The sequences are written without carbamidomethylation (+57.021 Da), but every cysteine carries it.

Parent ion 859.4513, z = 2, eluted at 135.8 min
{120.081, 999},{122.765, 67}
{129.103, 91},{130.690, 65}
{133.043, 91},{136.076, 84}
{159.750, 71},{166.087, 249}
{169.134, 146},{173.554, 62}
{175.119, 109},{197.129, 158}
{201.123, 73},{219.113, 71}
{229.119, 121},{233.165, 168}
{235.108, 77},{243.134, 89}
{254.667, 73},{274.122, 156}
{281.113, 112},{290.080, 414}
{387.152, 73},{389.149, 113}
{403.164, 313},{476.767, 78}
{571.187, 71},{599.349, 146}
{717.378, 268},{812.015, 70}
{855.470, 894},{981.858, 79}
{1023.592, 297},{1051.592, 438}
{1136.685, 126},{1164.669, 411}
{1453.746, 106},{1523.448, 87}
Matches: {"RTVIEQQPVLCEVF": "99%"}
PTMs: only the fixed ones | Formula: C76H124N20O23S | Calculated mass: 1716.8869 Da | Precursor mass error: +0.7 ppm | Intensity explained: 76% | Bonds covered: 7 of 13 | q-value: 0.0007 | Neutral mass: 1716.888 Da | Stretches of unproven order: R1-E5, C11-E12
Fragment matches: y1 (166.09); b5 (599.35); b7 (855.47); b8++ (476.77); b9 (1051.59); b10 (1164.67); b12 (1453.75); a9 (1023.59); a10 (1136.69); internal-PV-CO (169.13); internal-PV (197.13); internal-TV (201.12); internal-EV (229.12); internal-IE (243.13); internal-LC (274.12); internal-CE (290.08); internal-CEV (389.15); internal-LCE (403.16); imm. F (120.08); imm. C(cam) (133.04)

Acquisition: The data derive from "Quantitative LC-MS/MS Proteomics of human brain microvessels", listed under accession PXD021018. This sample is of Homo sapiens origin. Digestion protease: trypsin. How were the spectra acquired? On Q Exactive HF, using HCD.